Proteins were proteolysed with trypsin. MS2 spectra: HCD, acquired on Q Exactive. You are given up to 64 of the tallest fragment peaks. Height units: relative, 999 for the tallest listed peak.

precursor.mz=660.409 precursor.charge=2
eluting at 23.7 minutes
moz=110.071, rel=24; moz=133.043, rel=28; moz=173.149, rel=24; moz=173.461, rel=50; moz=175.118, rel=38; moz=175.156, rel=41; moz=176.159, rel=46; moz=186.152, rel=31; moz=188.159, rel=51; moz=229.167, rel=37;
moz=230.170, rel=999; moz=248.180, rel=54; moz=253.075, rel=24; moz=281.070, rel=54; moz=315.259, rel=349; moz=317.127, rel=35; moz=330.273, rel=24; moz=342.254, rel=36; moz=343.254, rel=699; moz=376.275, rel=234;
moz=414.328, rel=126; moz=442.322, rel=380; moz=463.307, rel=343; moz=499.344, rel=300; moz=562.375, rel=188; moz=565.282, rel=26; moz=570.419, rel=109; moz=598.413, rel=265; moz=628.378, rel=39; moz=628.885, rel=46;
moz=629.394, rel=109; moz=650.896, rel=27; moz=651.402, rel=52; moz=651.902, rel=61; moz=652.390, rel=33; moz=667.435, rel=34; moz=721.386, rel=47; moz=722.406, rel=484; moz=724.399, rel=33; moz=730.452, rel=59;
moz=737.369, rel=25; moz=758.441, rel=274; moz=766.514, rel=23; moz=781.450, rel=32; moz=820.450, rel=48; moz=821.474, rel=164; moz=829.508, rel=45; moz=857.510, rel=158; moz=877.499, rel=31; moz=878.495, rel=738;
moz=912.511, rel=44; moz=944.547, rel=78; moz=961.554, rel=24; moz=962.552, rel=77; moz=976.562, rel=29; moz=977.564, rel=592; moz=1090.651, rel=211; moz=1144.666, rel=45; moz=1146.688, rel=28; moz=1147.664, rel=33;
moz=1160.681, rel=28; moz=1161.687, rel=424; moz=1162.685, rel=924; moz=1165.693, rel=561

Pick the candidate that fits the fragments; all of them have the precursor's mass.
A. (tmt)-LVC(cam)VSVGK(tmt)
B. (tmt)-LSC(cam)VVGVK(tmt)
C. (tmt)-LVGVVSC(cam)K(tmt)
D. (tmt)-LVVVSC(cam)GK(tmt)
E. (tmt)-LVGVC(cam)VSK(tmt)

Selected: E, (tmt)-LVGVC(cam)VSK(tmt). A count of matched b and y ions gives 6 for A, 4 for B, 10 for C, 6 for D and 14 for E.

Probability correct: 99%
Fragment ions: immonium C(cam) 133.043 | whole tag 230.170 | a(1) 315.259 | int GVC(cam) 317.127 | b(1) 343.254 | y(1) 376.275 | a(2) 414.328 | b(2) 442.322 | y(2) 463.307 | b(3) 499.344 | y(3) 562.375 | a(4) 570.419 | b(4) 598.413 | precursor-H2O^2+ 651.402 | precursor-H2O^2+ iso1 651.902 | y(4) 722.406 | a(5) 730.452 | b(5) 758.441 | y(5) 821.474 | b(6) 857.510 | y(6) 878.495 | b(7) 944.547 | y(7) 977.564